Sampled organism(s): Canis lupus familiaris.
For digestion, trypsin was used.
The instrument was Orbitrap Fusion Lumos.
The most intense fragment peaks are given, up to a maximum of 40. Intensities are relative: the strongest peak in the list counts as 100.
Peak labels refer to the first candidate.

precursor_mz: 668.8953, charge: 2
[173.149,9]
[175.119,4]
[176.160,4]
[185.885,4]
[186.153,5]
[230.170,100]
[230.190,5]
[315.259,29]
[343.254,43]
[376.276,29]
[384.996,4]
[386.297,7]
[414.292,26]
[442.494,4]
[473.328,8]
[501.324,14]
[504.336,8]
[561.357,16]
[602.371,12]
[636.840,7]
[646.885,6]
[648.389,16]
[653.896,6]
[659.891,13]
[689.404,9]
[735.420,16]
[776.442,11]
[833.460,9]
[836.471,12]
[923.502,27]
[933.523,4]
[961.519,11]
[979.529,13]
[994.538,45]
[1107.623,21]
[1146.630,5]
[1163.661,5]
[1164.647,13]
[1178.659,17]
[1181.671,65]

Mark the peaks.
230.170,tag ion
315.259,a1+
343.254,b1+
376.276,y1+
386.297,a2+
414.292,b2+
473.328,a3+
501.324,b3+
504.336,y2+
561.357,y3+
602.371,b4+
648.389,y4+
659.891,p-H2O++
689.404,b5+
735.420,y5+
776.442,b6+
833.460,b7+
836.471,y6+
923.502,y7+
933.523,a8+
961.519,b8+
994.538,y8+

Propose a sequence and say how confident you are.
* [TMT6plex]-LASTSSGQK[TMT6plex] [almost certain]

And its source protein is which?
Transforming acidic coiled-coil containing protein 1 (TACC1, A0A8C0N328), residues 694 to 702.

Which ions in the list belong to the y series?
y1, y2, y3, y4, y5, y6, y7 and y8.

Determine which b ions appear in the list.
b1, b2, b3, b4, b5, b6, b7 and b8.